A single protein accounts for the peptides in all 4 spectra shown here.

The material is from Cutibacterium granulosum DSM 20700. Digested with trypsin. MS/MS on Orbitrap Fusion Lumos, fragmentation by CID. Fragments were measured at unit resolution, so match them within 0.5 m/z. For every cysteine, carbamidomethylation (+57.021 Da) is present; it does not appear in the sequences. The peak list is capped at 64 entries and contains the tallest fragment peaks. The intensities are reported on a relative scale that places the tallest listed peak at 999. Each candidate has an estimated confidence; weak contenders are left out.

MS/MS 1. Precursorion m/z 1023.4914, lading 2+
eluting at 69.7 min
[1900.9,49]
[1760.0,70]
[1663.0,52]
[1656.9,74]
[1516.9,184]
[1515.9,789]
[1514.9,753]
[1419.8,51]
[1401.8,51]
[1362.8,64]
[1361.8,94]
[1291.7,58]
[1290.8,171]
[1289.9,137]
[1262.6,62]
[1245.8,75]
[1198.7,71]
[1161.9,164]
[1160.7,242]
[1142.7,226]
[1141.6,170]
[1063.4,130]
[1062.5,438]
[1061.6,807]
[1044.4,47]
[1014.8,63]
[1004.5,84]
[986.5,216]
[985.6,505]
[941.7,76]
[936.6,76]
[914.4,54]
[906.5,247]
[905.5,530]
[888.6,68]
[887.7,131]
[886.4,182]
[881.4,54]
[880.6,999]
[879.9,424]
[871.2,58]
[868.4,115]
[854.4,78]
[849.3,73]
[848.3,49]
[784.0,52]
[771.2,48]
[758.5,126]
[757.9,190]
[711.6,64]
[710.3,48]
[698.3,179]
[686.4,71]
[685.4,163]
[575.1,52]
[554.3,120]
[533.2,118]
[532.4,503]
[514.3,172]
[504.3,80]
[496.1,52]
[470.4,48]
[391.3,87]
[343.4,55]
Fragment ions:
391.3 → y3
554.3 → y4
685.4 → y5
848.3 → y6
905.5 → y7
1004.5 → y8
1061.6 → y9
1160.7 → y10
1289.9 → y11
1514.9 → y13
757.9 → y13++
879.9 → y15++
532.4 → b5
886.4 → b8
985.6 → b9
1141.6 → b11
1198.7 → b12
1361.8 → b13
887.7 → y7-H2O
1044.4 → y9-NH3
1142.7 → y10-H2O
871.2 → y15-H2O++
514.3 → b5-H2O
868.4 → b8-H2O
504.3 → a5
686.4 → y5 M+1
906.5 → y7 M+1
986.5 → b9 M+1
1062.5 → y9 M+1
1161.9 → y10 M+1
1362.8 → b13 M+1
1515.9 → y13 M+1
Candidate sequences:
1) TGEPFPQEVGVGYMYMLK	high, 99%

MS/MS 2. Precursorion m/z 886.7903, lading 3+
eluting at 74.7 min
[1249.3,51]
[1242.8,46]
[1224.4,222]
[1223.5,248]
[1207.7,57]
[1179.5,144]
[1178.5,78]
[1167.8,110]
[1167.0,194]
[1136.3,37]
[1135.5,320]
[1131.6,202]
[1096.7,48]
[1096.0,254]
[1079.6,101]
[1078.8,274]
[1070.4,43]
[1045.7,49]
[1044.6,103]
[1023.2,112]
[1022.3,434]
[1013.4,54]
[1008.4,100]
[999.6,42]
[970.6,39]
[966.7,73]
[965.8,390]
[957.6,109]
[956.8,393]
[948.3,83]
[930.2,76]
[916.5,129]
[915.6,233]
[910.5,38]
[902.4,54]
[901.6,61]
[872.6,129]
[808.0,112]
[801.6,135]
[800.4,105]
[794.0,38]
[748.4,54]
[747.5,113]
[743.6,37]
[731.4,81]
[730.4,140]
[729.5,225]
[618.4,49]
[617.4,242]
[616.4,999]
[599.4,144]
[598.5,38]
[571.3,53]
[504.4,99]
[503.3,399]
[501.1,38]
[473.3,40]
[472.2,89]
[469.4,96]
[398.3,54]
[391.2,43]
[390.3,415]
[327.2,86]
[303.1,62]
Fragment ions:
303.1 → y2
390.3 → y3
503.3 → y4
729.5 → y6
800.4 → y7
915.6 → y8
1044.6 → y9
1207.7 → y10
956.8 → y16++
1096.0 → y18++
1167.0 → y20++
1223.5 → y21++
327.2 → b3
398.3 → b4
469.4 → b5
747.5 → b7
808.0 → b14++
872.6 → b15++
930.2 → b16++
965.8 → b17++
1078.8 → b19++
1135.5 → b20++
1242.8 → b22++
599.4 → b6-NH3 or y5-NH3
616.4 → y5 or b6
1022.3 → y17++ or b18++
391.2 → y3 M+1
504.4 → y4 M+1
748.4 → b7 M+1
916.5 → y8 M+1
1045.7 → y9 M+1
Candidate sequences:
1) NVLAAFMPWHGLNYEDAIIISQR	high, 99%

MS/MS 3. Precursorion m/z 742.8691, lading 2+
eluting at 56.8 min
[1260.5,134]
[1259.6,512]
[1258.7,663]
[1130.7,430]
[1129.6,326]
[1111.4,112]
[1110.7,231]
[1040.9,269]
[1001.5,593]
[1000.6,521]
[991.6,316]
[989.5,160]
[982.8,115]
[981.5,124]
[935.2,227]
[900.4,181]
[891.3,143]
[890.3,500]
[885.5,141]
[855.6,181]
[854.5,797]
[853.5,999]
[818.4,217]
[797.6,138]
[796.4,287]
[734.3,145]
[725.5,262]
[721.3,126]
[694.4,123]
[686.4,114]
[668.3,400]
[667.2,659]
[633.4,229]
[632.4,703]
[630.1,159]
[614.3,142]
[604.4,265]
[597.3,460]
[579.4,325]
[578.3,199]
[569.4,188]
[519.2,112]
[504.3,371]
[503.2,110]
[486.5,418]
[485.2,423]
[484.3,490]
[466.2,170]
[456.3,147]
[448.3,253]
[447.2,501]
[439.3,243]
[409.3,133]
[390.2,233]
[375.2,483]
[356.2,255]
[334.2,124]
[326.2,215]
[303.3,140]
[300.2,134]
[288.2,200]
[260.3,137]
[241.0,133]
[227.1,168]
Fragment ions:
288.2 → y2
375.2 → y3
504.3 → y4
667.2 → y5
796.4 → y6
853.5 → y7
1000.6 → y8
1129.6 → y9
1258.7 → y10
630.1 → y10++
686.4 → y11++
227.1 → b2
356.2 → b3
632.4 → b5
818.4 → b7
981.5 → b8
1110.7 → b9
614.3 → b5-H2O
604.4 → a5
633.4 → b5 M+1
797.6 → y6 M+1
1259.6 → y10 M+1
Candidate sequences:
1) ILEEFGEYESIR	high, 99%

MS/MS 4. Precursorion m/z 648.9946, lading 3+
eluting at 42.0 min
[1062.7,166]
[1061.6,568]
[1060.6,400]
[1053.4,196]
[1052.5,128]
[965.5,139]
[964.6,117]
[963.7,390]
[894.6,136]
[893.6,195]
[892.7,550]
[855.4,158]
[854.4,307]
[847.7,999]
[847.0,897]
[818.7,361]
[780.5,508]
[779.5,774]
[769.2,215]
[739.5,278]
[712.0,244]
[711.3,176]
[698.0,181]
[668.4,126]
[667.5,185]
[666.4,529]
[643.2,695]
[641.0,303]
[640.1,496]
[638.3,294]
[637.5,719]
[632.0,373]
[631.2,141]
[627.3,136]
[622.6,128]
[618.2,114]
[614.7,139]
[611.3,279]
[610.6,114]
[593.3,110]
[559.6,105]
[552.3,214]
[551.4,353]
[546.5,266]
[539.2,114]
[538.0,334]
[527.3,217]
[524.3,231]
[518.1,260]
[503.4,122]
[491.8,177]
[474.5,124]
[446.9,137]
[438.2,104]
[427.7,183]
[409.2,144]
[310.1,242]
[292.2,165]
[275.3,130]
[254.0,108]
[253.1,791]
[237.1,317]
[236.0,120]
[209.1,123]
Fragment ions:
275.3 → y2
438.2 → y3
551.4 → y4
666.4 → y5
779.5 → y6
892.7 → y7
446.9 → y7++
963.7 → y8
546.5 → y9++
769.2 → y13++
818.7 → y14++
847.0 → y15++
253.1 → b2
310.1 → b3
409.2 → b4
524.3 → b5
611.3 → b6
854.4 → b8
427.7 → b8++
491.8 → b9++
1053.4 → b10
527.3 → b10++
698.0 → b13++
292.2 → b3-H2O
593.3 → b6-H2O
643.2 → precursor-H2O+++
667.5 → y5 M+1
780.5 → y6 M+1
855.4 → b8 M+1
893.6 → y7 M+1
964.6 → y8 M+1
Candidate sequences:
1) DHGVDSQDQALLDIYKK	high, 99%

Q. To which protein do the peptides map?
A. DNA-directed RNA polymerase subunit beta (rpoB, U1GE03).

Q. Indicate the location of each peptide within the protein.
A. ILEEFGEYESIR (235-246), DHGVDSQDQALLDIYKK (252-268), NVLAAFMPWHGLNYEDAIIISQR (704-726), TGEPFPQEVGVGYMYMLK (1001-1018).

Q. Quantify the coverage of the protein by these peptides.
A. Covered: 70 of 1160 residues = 6%.